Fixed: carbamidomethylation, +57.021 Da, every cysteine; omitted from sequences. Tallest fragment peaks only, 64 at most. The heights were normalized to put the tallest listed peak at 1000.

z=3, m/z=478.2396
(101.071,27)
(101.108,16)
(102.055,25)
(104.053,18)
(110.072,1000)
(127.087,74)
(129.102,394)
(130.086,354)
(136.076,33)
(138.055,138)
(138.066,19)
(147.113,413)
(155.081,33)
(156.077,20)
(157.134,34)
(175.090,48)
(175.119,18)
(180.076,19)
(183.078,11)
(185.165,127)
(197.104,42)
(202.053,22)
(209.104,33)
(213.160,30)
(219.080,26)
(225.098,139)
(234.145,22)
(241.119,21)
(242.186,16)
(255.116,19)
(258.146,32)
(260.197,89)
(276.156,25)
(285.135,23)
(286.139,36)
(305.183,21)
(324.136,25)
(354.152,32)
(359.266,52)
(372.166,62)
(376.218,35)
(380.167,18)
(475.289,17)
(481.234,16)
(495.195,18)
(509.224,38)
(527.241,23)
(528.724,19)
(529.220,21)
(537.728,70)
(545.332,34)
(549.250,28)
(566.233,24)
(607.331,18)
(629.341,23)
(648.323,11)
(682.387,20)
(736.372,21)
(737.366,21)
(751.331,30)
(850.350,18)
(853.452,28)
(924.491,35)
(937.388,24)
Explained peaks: 147.113 (y1); 260.197 (y2); 359.266 (y3); 545.332 (y5); 682.387 (y6); 853.452 (y8); 924.491 (y9); 648.323 (y12++); 225.098 (b2); 372.166 (b3); 509.224 (b4); 255.116 (b4++); 751.331 (b7); 537.728 (b10++); 129.102 (y1-H2O); 130.086 (y1-NH3); 242.186 (y2-H2O); 354.152 (b3-H2O); 528.724 (b10-H2O++); 529.220 (b10-NH3++); 197.104 (a2); 481.234 (a4); 185.165 (int. VL-CO); 209.104 (int. HA); 213.160 (int. VL); 285.135 (int. FH); 286.139 (int. ADV); 380.167 (int. HAGN); 101.108 (K immonium); 110.072 (H immonium)
Sequence: HSFHAGNHADVLK
ID confidence: high, 99%
Backbone bonds with an ion: 10 of 12 | Protein: Ribosomal RNA large subunit methyltransferase J (rlmJ, P37634) | Location: 6-18 | Protein's organism: Escherichia coli | Residues the ladder does not order: G6-N7, A9-D10

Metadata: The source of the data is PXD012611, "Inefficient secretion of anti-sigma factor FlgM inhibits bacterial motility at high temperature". The material is from Escherichia coli. Peptides were produced with trypsin as the protease. Spectra from Q Exactive.